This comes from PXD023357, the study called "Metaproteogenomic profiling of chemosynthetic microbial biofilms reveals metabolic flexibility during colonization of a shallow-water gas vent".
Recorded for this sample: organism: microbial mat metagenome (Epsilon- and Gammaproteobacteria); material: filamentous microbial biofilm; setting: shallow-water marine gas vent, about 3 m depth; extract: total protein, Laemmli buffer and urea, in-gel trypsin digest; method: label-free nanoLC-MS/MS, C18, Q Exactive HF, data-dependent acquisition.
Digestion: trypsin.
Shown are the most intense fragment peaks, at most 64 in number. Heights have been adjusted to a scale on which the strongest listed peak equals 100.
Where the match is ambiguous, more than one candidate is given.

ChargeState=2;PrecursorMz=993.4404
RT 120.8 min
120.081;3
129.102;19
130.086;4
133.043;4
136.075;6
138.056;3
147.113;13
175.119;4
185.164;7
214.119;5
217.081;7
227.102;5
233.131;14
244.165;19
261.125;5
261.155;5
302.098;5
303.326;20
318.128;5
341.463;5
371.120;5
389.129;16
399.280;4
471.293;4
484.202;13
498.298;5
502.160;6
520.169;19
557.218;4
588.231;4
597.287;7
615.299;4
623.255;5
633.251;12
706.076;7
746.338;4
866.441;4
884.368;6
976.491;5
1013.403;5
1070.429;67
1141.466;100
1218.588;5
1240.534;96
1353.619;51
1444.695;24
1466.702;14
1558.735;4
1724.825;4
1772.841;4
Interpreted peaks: y(1) +R 175.119; y(6) 623.255; y(8) +NF 884.368; y(9) +E 1013.403; y(10) +G 1070.429; y(11) +A 1141.466; y(12) +V 1240.534; y(13) +I 1353.619; y(14) +I 1466.702; b(5) 520.169; b(6) +I 633.251; b(7) +I 746.338; b(5)-H2O 502.160; internal SE 217.081; internal EGD 302.098; internal SEGD 389.129; imm. F 120.081; imm. C(cam) 133.043
Possible identities: {"MSEGDIIVAGENFGC(cam)GSSR": "99%"}
PTMs: carbamidomethylation on C15 | Formula: C80H128N24O31S2 | Mass error: +2.2 ppm | Bond coverage: 9 of 18 | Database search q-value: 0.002 | Residues whose order the peaks leave open: M1-D5, N12-F13, G14-S18